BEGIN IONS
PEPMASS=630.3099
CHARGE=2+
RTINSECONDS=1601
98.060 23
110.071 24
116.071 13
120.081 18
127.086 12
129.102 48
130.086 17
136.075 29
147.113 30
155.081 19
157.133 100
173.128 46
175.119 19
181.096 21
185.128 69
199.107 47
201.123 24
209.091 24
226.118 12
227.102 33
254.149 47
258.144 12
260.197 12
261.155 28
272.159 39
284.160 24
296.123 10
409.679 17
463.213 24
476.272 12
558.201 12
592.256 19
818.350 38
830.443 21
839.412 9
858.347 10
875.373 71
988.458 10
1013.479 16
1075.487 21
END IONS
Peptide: ALSLGPEESDNK - 99%
PTMs: none | Monoisotopic mass: 1258.6041 Da | Precursor error: +0.9 ppm | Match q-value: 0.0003 | From protein: Uncharacterized protein JIP4 (JIP4, Q03361) | Organism: Saccharomyces cerevisiae | Neutral mass: 1258.605 Da | Stretches of unproven order: A1-L2, P6-E7, S9-D10
Identified fragments: 147.113 [y1], 261.155 [y2], 463.213 [y4], 592.256 [y5], 818.350 [y7], 409.679 [y7^2], 875.373 [y8], 988.458 [y9], 1075.487 [y10], 185.128 [b2], 272.159 [b3], 129.102 [y1-H2O], 130.086 [y1-NH3], 858.347 [y8-NH3], 254.149 [b3-H2O], 157.133 [a2], 127.086 [internal GP-CO], 155.081 [internal GP], 173.128 [internal LS-CO], 199.107 [internal PE-CO], 201.123 [internal LS], 209.091 [internal PE-H2O], 227.102 [internal PE], 258.144 [internal SLG], 558.201 [internal PEESD]

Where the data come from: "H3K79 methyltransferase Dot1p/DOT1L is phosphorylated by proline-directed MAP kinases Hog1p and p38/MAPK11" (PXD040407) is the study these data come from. This one is from Saccharomyces cerevisiae. The study maps sites on the H3K79 methyltransferase Dot1p that are phosphorylated by the MAP kinase Hog1p, using in vitro kinase assays with dead-kinase controls (Hog1p-K52R, Hog1p-D144A) to rule out co-purified kinases. This entry holds one run: Dot1p purified from a yeast hog1 slt2 double-knockout strain. The sample: material: purified Dot1p protein (gel band). The protease here was trypsin. Instrument for these spectra: Q Exactive HF.